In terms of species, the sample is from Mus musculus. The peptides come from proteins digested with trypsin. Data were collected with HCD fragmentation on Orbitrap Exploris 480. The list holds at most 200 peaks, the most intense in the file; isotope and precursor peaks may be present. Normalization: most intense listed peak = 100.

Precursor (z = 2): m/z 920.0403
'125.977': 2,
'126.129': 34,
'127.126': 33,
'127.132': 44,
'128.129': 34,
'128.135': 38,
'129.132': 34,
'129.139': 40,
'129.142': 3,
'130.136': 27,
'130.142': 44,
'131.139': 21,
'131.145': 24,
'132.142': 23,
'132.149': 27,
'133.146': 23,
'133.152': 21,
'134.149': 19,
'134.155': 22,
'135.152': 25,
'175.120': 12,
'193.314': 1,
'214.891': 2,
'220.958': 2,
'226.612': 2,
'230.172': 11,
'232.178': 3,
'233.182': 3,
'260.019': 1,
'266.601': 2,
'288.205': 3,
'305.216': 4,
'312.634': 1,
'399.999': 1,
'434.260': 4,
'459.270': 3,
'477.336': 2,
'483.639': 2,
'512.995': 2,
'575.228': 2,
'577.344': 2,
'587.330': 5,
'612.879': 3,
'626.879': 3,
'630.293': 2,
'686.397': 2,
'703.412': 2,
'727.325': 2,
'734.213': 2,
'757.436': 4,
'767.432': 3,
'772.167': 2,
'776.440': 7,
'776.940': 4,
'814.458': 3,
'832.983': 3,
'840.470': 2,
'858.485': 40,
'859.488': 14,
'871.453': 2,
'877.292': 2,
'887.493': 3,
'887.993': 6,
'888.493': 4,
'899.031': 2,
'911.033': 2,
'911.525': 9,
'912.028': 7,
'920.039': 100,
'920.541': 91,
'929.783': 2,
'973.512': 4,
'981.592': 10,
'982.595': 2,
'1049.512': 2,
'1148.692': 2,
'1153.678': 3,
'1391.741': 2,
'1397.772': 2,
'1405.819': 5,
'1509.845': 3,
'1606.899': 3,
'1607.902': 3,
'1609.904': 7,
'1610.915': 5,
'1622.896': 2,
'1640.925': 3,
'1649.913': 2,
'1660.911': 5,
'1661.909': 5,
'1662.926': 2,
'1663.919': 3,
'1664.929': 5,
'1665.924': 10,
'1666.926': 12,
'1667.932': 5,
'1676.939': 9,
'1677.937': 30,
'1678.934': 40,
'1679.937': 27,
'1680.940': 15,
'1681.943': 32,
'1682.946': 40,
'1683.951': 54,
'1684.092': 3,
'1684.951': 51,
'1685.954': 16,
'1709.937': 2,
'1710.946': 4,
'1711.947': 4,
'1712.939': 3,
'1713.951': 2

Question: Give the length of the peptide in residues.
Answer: A total of 11 residues.

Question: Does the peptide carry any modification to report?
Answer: Yes, the peptide is modified: a TMTpro tag on the N-terminus and a TMTpro tag on K2.

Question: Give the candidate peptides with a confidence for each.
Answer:
  [TMTpro]-EK[TMTpro]DTAVQGNIR [99%]

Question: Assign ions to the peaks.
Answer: {"126.129": "reporter", "127.126": "reporter", "127.132": "reporter", "128.129": "reporter", "128.135": "reporter", "129.132": "reporter", "129.139": "reporter", "129.142": "reporter", "130.136": "reporter", "130.142": "reporter", "131.139": "reporter", "131.145": "reporter", "132.142": "reporter", "132.149": "reporter", "133.146": "reporter", "133.152": "reporter", "134.149": "reporter", "134.155": "reporter", "135.152": "reporter", "175.120": "y1", "288.205": "y2", "305.216": "intact tag", "434.260": "b1", "459.270": "y4", "577.344": "b5++", "587.330": "y5", "626.879": "b6++", "686.397": "y6", "703.412": "y10++", "757.436": "y7", "767.432": "b9-H2O++", "776.440": "b9++", "776.940": "b9++ iso1", "832.983": "b10++", "840.470": "y8-H2O", "858.485": "y8", "859.488": "y8 iso1", "911.033": "prec-H2O++", "911.525": "prec-NH3++", "912.028": "prec-NH3++ iso1", "920.039": "prec++", "920.541": "prec++ iso1", "973.512": "y9", "981.592": "b3", "982.595": "b3 iso1", "1153.678": "b5", "1405.819": "y10"}

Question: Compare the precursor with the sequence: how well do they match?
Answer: Against the calculated m/z of 920.0326, the error is +8.3 ppm.

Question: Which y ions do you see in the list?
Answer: y1, y2, y4, y5, y6, y7, y8, y9 and y10.